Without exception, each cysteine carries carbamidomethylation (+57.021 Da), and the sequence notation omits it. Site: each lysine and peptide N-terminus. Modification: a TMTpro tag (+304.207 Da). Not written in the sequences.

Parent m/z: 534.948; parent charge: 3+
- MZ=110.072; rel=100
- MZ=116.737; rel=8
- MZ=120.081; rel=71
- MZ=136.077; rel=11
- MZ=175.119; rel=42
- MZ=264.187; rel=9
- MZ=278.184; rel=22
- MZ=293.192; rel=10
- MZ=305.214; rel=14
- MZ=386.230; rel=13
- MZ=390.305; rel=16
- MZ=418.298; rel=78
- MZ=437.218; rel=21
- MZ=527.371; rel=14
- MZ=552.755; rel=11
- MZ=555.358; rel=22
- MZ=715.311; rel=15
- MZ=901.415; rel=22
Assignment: LHFSVYDFDR
Chance of being right: 0.99
Runners-up: none
Modifications: only the fixed ones | Backbone bonds with an ion: 6 of 9 | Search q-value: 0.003 | Observed mass: 1601.822 Da | Order not shown by the fragments: S4-V5, Y6-D7, F8-D9
Interpreted peaks:
imm(H) 110.072
imm(F) 120.081
imm(Y) 136.077
y1 175.119
b2^2+ 278.184
tag ion 305.214
b4-H2O^2+ 386.230
a1 390.305
b1 418.298
y3 437.218
a2 527.371
b2 555.358
y5 715.311
y7 901.415

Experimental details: Species sampled: Mus musculus. enzyme=trypsin. Source instrument: Orbitrap Fusion Lumos.